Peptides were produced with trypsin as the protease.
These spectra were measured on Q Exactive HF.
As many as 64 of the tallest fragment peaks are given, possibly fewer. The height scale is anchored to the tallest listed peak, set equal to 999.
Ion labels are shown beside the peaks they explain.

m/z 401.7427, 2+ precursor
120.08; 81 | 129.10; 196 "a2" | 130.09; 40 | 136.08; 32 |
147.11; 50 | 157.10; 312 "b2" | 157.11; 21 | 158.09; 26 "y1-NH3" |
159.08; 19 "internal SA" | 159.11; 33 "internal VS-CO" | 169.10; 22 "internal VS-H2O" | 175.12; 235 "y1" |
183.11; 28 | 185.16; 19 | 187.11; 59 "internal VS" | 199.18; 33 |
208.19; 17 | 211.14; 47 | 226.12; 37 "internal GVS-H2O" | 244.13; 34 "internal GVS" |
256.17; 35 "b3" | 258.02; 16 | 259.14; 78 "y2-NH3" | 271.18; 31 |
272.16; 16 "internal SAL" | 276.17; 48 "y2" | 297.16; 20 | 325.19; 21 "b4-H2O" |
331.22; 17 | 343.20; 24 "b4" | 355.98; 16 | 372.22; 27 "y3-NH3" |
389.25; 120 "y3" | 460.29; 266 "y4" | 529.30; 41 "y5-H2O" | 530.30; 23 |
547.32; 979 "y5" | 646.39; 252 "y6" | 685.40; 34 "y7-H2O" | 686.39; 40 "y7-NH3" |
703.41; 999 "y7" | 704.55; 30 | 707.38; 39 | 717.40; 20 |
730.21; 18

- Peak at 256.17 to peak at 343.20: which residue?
  The difference is 87.03, which corresponds to serine (S), residue mass 87.03.

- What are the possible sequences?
  VGVSALTR, probability 98%

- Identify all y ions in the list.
  y1, y2, y3, y4, y5, y6 and y7.

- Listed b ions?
  b2, b3 and b4.

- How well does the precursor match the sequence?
  The error is 0.0 ppm, given a calculated m/z of 401.7427.